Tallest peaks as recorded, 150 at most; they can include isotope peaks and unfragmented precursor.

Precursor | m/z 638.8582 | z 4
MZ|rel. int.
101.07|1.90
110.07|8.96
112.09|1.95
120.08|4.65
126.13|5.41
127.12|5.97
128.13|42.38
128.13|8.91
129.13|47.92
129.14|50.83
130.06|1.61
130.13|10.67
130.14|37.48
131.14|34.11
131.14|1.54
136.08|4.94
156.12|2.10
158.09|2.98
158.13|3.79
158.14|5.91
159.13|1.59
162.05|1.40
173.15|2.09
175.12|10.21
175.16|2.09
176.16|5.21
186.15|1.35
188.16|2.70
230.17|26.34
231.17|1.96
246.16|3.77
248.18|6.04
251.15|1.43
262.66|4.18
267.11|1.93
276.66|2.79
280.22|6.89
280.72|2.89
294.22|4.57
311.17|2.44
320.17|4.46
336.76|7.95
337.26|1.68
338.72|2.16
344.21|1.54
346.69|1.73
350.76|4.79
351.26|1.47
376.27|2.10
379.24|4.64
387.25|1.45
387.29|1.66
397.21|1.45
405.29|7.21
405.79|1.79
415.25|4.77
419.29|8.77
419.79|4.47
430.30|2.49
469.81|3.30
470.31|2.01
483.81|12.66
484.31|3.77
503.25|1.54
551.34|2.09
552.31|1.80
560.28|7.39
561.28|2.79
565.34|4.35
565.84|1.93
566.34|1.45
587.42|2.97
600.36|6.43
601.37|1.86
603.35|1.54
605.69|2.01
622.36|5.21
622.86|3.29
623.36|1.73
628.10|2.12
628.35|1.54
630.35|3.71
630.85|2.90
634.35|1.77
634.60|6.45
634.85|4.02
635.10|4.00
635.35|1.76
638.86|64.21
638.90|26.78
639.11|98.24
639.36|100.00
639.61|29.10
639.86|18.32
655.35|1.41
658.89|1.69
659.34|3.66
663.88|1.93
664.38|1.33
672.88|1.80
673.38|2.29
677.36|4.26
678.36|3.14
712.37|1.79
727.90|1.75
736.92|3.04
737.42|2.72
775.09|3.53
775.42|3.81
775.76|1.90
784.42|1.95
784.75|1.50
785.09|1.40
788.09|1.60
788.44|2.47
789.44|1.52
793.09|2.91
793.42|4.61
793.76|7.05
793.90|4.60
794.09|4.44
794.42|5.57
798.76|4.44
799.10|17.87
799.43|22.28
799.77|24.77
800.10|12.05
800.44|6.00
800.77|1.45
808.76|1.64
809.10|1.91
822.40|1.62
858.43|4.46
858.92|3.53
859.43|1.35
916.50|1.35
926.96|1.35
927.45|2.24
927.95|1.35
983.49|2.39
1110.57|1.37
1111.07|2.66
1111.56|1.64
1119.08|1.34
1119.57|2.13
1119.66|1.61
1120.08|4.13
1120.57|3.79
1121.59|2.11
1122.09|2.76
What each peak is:
imm. Q	101.07
imm. H	110.07
imm. R-NH3	112.09
imm. F	120.08
reporter	126.13
reporter	127.12
reporter	128.13
reporter	128.13
reporter	129.13
reporter	129.14
reporter	130.13
reporter	130.14
reporter	131.14
reporter	131.14
imm. Y	136.08
y1-NH3	158.09
y1	175.12
cleaved tag	230.17
cleaved tag iso1	231.17
b1^2	294.22
b2^2	350.76
b2^2 iso1	351.26
b6^3	415.25
b3^2	419.29
b3^2 iso1	419.79
b4^2	483.81
b4^2 iso1	484.31
b5^2	565.34
b5^2 iso1	565.84
b5^2 iso2	566.34
b1	587.42
b6^2	622.36
b6^2 iso1	622.86
b6^2 iso2	623.36
p-H2O^4	634.35
p-NH3^4	634.60
p-NH3^4 iso1	634.85
p-NH3^4 iso2	635.10
p-NH3^4 iso3	635.35
p^4	638.86
p^4 iso1	639.11
p^4 iso2	639.36
p^4 iso3	639.61
y8^2	655.35
b7-H2O^2	663.88
b7-H2O^2 iso1	664.38
b7^2	672.88
b7^2 iso1	673.38
y9^2	712.37
b8-H2O^2	727.90
b8^2	736.92
b8^2 iso1	737.42
y4-NH3	788.44
y4-NH3 iso1	789.44
y10^2	793.90
y11^2	858.43
y11^2 iso1	858.92
y11^2 iso2	859.43
y5-NH3	916.50
y12^2	926.96
y12^2 iso1	927.45
y12^2 iso2	927.95
y13^2	983.49
Interpretation: [TMT6plex]-K[TMT6plex]LHEYNTQFQE[Carbamidomethyl]K[TMT6plex]SR
ID confidence: medium
Other candidates: none in contention
Neutral mass: 2551.404 Da

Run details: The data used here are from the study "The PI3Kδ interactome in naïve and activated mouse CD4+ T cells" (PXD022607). Sample organism: Mus musculus. Experimental condition: material: CD4+ T cell blasts; extract: streptavidin affinity purification; mixed: p110δ-AviTag vs control pull-down, unstimulated vs TCR-stimulated. The peptides come from proteins digested with trypsin. The mass spectrometer used was Q Exactive Plus, with HCD as the fragmentation method.